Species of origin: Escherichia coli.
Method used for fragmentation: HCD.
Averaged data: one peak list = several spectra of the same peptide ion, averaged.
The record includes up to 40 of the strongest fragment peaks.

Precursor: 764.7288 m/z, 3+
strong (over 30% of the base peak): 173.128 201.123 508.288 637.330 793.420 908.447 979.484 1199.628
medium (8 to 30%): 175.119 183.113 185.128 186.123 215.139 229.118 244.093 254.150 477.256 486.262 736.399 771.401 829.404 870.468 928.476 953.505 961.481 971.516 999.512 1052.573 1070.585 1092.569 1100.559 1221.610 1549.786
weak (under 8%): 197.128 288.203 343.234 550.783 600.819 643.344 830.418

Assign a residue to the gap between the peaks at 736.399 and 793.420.
Gap: 57.021 | Match: glycine (G) | Residue mass: 57.021

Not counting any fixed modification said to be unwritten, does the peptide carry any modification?
Yes. Modification entry: carboxymethylation on K7.

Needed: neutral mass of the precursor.
2291.165 Da, which is the difference m/z − 1.00728 multiplied by 3.

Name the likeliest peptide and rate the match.
VTAVDAK[Carboxymethyl]GATVELADGVEGYLR
Confidence in the match: confident, 99%

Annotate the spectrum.
y8 = 908.447; y7 = 793.420; y9 = 979.484; y5 = 637.330; y4 = 508.288; a2 = 173.128; b2 = 201.123; b3-H2O = 254.150; y10 = 1092.569; b2-H2O = 183.113; y1 = 175.119; y11 = 1221.610; y6 = 736.399; y18++ = 961.481; int(LA) = 185.128; int(ADG) = 244.093; y15 = 1549.786; int(VE) = 229.118; y2 = 288.203

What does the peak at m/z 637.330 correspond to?
Assignment for m/z 637.330: y5, i.e. the last 5 residues (EGYLR), charge 1+.

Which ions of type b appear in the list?
b2.

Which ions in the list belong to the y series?
y1, y2, y4, y5, y6, y7, y8, y9, y10, y11, y15 and y18.

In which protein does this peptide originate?
Small ribosomal subunit protein bS1 (rpsA, P0AG67), residues 458 to 479.